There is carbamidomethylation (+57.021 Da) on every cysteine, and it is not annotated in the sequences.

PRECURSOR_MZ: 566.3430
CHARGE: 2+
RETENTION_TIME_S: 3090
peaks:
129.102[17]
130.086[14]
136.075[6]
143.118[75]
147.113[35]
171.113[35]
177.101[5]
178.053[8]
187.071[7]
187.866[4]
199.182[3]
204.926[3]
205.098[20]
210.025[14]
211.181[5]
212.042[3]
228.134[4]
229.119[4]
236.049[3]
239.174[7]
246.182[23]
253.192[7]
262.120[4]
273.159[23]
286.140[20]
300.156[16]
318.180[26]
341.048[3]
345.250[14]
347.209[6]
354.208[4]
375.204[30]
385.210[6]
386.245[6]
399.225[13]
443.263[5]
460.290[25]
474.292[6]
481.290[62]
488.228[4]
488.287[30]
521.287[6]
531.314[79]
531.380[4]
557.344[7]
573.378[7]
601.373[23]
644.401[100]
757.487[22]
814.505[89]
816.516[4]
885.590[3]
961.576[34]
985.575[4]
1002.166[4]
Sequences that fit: {"GLFGILGEVVK": "very high"}
Modifications: none
Mass error: +1.3 ppm
Share of listed intensity explained: 86%
Bonds covered: 9 of 10
From protein: Uncharacterized protein DDB_G0288155 (DDB_G0288155, Q54JC2)
Location: 5-15
Protein's organism: Dictyostelium discoideum
Order not fixed by the main ion series: G1-L2
Peak assignments:
| m/z | ion |
|---|---|
| 147.113 | y1 |
| 246.182 | y2 |
| 345.250 | y3 |
| 474.292 | y4 |
| 531.314 | y5 |
| 644.401 | y6 |
| 757.487 | y7 |
| 814.505 | y8 |
| 961.576 | y9 |
| 481.290 | y9(2+) |
| 171.113 | b2 |
| 318.180 | b3 |
| 375.204 | b4 |
| 488.287 | b5 |
| 601.373 | b6 |
| 985.575 | b10 |
| 129.102 | y1-18 |
| 130.086 | y1-17 |
| 143.118 | a2 |
| 347.209 | a4 |
| 460.290 | a5 |
| 573.378 | a6 |
| 557.344 | prec-18(2+) |
| 177.101 | int(FG-28) |
| 187.071 | int(GE) |
| 205.098 | int(FG) |
| 229.119 | int(EV) |
| 286.140 | int(GEV) |
| 300.156 | int(LGE) |
| 385.210 | int(GEVV) |
| 399.225 | int(LGEV) |

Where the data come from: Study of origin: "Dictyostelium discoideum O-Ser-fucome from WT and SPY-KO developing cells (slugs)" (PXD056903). The origin of the sample is Dictyostelium discoideum. O-fucosylated proteins of Dictyostelium discoideum slugs were captured by immunoprecipitation with anti-O-Ser-fucose antibodies. Wild-type AX3 was compared with a spy knockout lacking the O-fucosyltransferase, using three biological replicates with three technical replicates each. Experimental condition: strain: AX3; genotype: wild type; treatment: immunoprecipitation with anti-O-Ser-fucose antibody; extract: anti-FOS immunoprecipitate. The proteins were cleaved with trypsin. Instrument = Q Exactive Plus; fragmentation = HCD.